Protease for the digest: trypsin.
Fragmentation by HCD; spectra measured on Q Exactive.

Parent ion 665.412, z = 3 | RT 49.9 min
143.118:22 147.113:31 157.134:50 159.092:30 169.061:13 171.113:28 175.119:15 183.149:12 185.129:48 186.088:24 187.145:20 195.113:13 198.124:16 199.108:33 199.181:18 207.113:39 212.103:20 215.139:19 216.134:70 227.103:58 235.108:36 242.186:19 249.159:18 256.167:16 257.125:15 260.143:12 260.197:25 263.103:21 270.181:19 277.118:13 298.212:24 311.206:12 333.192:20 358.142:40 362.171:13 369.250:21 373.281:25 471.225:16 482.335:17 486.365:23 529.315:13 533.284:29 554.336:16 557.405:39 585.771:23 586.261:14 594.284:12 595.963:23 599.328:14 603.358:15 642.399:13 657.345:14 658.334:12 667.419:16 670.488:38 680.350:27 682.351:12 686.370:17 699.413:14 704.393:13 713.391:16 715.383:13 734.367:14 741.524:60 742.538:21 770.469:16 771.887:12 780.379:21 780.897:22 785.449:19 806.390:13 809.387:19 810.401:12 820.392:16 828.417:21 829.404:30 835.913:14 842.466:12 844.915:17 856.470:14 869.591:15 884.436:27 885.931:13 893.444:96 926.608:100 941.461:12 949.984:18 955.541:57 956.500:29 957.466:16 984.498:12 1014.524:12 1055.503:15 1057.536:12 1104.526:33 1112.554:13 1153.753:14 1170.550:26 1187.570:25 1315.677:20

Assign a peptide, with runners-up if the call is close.
MKVAVLGAAGGIGQALALLLK (99%)

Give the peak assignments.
[(926.608, "y9"), (741.524, "y7"), (955.541, "b11"), (207.113, "b4-NH3++"), (557.405, "y5"), (670.488, "y6"), (147.113, "y1"), (260.197, "y2"), (373.281, "y3"), (298.212, "int. LAL"), (186.088, "int. AGG"), (486.365, "y4"), (369.250, "int. ALAL"), (187.145, "y3++"), (270.181, "int. VAV"), (242.186, "y2-H2O"), (256.167, "int. ALA"), (770.469, "b8"), (257.125, "int. GQA"), (869.591, "y8"), (699.413, "b7"), (529.315, "b5"), (642.399, "b6"), (260.143, "b2")]

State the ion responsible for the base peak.
The peak at m/z 926.608 is y9: the last 9 residues (GQALALLLK), charge 1+.

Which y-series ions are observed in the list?
y1, y2, y3, y4, y5, y6, y7, y8 and y9.